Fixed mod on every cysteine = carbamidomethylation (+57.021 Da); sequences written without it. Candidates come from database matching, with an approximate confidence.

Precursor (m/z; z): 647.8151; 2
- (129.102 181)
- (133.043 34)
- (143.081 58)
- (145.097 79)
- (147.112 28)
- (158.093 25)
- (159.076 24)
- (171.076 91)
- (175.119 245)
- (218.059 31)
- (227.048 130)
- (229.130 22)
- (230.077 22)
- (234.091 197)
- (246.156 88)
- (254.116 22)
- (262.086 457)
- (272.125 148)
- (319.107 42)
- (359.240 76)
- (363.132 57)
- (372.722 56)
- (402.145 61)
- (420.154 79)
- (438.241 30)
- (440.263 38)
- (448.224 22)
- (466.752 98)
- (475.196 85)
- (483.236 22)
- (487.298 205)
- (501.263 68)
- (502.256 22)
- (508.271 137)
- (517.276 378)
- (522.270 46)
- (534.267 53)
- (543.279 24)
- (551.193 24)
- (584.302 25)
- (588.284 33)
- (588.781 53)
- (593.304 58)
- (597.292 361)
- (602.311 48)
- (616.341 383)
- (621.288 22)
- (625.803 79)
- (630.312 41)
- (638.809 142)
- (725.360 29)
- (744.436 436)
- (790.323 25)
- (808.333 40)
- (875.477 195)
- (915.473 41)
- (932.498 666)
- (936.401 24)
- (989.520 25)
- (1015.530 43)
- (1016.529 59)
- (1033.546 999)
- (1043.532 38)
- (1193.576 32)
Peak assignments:
175.119  y1
246.156  y2
359.240  y3
487.298  y4
616.341  y5
744.436  y6
372.722  y6++
875.477  y7
438.241  y7++
932.498  y8
466.752  y8++
1033.546  y9
517.276  y9++
1193.576  y10
597.292  y10++
262.086  b2
363.132  b3
420.154  b4
551.193  b5
808.333  b7
158.093  y1-NH3
229.130  y2-NH3
915.473  y8-NH3
1015.530  y9-H2O
508.271  y9-H2O++
588.284  y10-H2O++
588.781  y10-NH3++
402.145  b4-H2O
790.323  b7-H2O
234.091  a2
638.809  precursor-H2O++
159.076  int(TG)
319.107  int(CTG)
133.043  immonium C(cam)
Interpretation: TCTGMKEQLAR (confidence 99%)
PTMs: only the fixed ones; Error: -1.0 ppm; Share of listed intensity explained: 78%; Bond coverage: 10 of 10; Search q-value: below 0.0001; From protein: B30.2/SPRY domain-containing protein (si:ch211-14a17.10, A0A8P4GA14); Taxon: Dicentrarchus labrax; Measured neutral mass: 1293.616 Da; Order not shown by the fragments: none

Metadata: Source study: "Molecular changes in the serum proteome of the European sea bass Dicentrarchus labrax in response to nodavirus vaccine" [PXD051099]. Origin (species): Dicentrarchus labrax. Conditions of this sample: material: blood serum. The enzyme used for digestion was trypsin. Acquisition was done on Orbitrap Exploris 480.